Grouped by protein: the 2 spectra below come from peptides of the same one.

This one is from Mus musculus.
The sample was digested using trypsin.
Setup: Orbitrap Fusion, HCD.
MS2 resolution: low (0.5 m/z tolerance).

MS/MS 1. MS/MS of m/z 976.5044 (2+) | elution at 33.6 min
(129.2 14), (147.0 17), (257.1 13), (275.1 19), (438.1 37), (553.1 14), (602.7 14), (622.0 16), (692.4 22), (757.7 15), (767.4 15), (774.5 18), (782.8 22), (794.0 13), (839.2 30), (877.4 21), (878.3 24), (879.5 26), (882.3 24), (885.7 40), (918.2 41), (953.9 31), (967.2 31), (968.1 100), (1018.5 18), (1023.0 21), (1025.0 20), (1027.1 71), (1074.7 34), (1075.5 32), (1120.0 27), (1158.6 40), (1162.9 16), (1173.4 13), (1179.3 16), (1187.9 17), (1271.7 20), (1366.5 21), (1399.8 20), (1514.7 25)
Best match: RQIFTQQQQLQDYQK
Probability correct: 99%
Fragment matches:
147.0: y1
257.1: a2 or y2-H2O
275.1: y2
438.1: y3
553.1: y4
774.5: b6
967.2: p-H2O^2+
1158.6: b9
1271.7: b10
1399.8: b11
1514.7: b12

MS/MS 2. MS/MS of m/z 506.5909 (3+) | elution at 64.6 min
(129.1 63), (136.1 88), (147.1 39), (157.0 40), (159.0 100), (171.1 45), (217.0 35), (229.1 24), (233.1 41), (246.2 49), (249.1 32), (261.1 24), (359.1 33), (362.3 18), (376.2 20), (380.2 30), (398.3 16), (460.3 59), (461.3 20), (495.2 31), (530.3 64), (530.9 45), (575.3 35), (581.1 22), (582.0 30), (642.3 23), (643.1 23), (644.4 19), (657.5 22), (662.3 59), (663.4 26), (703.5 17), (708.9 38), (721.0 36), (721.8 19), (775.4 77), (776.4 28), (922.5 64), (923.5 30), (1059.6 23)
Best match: TDEIHFLSDTLAR
Probability correct: 99%
Fragment matches:
217.0: b2
229.1: y2-NH3
246.2: y2
359.1: y3
460.3: y4
461.3: y4 isotope
530.3: y9^2+
575.3: y5
642.3: y11-H2O^2+
662.3: y6
663.4: y6 isotope
708.9: y12^2+
775.4: y7
776.4: y7 isotope
922.5: y8
923.5: y8 isotope
1059.6: y9

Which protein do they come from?
A-kinase anchor protein 9 (Akap9, Q70FJ1).